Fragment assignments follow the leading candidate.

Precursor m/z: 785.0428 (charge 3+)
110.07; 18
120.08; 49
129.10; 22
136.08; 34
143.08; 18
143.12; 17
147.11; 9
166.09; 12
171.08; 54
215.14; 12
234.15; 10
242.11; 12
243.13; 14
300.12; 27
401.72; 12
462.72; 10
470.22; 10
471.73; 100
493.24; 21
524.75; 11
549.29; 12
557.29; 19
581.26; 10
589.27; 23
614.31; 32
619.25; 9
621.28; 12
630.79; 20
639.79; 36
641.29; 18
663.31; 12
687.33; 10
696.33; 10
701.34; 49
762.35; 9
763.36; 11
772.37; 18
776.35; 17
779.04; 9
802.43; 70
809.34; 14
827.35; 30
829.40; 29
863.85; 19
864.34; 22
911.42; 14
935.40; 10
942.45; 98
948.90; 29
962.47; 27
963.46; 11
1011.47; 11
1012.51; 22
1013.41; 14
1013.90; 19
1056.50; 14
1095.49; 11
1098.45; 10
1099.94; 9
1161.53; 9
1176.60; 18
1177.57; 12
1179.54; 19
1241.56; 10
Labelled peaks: 147.11 (y1+ +K), 234.15 (y2+ +S), 549.29 (y5+ +TDV), 802.43 (y8+ +PGV), 401.72 (y8++), 962.47 (y9+ +C[+57.0215]), 1176.60 (y11+ +TL), 243.13 (b2+ +LE), 911.42 (b8+), 524.75 (b9++ +H), 589.27 (b10++ +E), 639.79 (b11++ +T), 696.33 (b12++ +L), 776.35 (b13++ +C[+57.0215]), 129.10 (y1-H2O+), 630.79 (b11-H2O++), 687.33 (b12-H2O++), 215.14 (a2+), 779.04 (precursor-H2O+++), 470.22 (internal-PGVTD), 110.07 (imm. H)
Suggested sequence: LETLHDAMHETLC[+57.0215]PGVTDVSK
Confidence: near certain, 99%
Monoisotopic mass: 2352.1090 Da
Precursor error: -1.0 ppm
Explained intensity: 28%
Neutral mass: 2352.107 Da
Cleavage: one end was not made by the enzyme
Order not fixed by the main ion series: L1-E2, T3-M8, P14-V16, T17-V19

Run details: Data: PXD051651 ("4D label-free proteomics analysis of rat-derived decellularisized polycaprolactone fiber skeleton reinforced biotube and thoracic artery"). The biological source of the sample is Rattus norvegicus. The study profiles the proteins in two decellularized rat-derived scaffolds to judge their capacity to induce vascular regeneration as vascular grafts. It compares a decellularized polycaprolactone fiber skeleton reinforced biotube with decellularized thoracic artery using label-free proteomics. Experimental condition: material: decellularized polycaprolactone fiber reinforced biotube. The digesting enzyme was trypsin. These are HCD spectra acquired on Orbitrap Fusion.